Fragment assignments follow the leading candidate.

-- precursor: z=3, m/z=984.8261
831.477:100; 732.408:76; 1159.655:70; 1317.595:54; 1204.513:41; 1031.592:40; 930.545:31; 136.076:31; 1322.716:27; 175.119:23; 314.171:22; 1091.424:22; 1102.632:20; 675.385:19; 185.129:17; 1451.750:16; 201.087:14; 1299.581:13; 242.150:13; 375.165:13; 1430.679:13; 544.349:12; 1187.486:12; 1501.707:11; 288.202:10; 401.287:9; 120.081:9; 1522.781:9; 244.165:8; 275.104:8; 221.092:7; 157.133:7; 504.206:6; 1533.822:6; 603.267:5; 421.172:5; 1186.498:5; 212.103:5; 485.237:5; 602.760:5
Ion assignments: 175.119 y1 +R, 288.202 y2 +L, 401.287 y3 +I, 544.349 y4 +E(me), 675.385 y5 +M, 732.408 y6 +G, 831.477 y7 +V, 930.545 y8 +V, 1031.592 y9 +T, 1102.632 y10 +A, 1159.655 y11 +G, 1322.716 y12 +Y, 1451.750 y13 +E, 1522.781 y14 +A, 242.150 b2 +LQ, 485.237 b4 +DQ, 1091.424 b9, 1204.513 b10 +L, 1317.595 b11 +I, 1430.679 b12 +L, 1501.707 b13 +A, 1186.498 b10-H2O, 1187.486 b10-NH3, 1299.581 b11-H2O, 157.133 int LA-CO, 185.129 int LA, 201.087 int AE, 221.092 int YG, 275.104 int ME(me), 314.171 int LAE, 421.172 int AEYG, 120.081 immonium F, 136.076 immonium Y
Best candidate: LQDQFNDDDLILAEYGATVVGME(me)ILR
Match probability: 0.90
Other possibilities: nothing close
PTMs: methylation on E23
Formula: C130H206N32O44S
Calculated monoisotopic mass: 2951.4586 Da
Mass error: -0.7 ppm
Share of listed intensity explained: 94%
Cleavages seen: 19 of 25
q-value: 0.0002
Species: Bacillus subtilis

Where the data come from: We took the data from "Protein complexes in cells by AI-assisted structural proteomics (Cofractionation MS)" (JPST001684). Taxon: Bacillus subtilis subsp. subtilis str. 168. Sample conditions: strain: 168. Proteins were cut into peptides with trypsin. The instrument was Q Exactive.